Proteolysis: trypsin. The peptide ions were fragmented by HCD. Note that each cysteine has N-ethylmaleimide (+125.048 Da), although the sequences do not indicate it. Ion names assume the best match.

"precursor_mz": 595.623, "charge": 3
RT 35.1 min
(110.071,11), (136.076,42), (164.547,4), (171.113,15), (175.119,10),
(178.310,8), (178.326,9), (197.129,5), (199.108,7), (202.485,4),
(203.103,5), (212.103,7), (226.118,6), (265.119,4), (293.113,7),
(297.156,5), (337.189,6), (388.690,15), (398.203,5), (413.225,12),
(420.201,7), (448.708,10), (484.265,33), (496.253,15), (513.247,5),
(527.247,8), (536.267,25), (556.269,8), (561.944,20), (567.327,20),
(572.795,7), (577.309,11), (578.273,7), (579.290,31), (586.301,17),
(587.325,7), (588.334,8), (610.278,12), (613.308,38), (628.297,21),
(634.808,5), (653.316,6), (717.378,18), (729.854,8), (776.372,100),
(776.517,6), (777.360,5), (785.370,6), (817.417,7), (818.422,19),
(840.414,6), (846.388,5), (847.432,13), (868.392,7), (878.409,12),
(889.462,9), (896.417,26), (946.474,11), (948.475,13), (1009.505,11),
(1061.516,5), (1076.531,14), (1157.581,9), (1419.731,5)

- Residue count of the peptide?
  Residue count: 16.

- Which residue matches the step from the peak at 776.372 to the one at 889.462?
  Observed 113.090, residue mass 113.084, matched to leucine or isoleucine (L/I).

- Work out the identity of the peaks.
  y6 (776.37), imm. Y (136.08), y5 (613.31), y4 (484.27), y10²⁺ (579.29), b9 (896.42), b6 (628.30), y15³⁺ (561.94), y6²⁺ (388.69), a2 (171.11), y3 (413.23), b9-H2O (878.41), b6-H2O (610.28), y8 (946.47), imm. H (110.07), b10 (1009.51), y1 (175.12), y10 (1157.58), y7 (889.46), internal PQATE (527.25), y13²⁺ (729.85), internal YE (293.11), b2 (199.11), internal PN (212.10), y14-NH3²⁺ (785.37), internal PQ (226.12), b4 (398.20), y11-H2O²⁺ (634.81), internal PQA (297.16), internal YE-CO (265.12)

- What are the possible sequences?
  TPQATEPNGIYEATHR
ID confidence: 0.98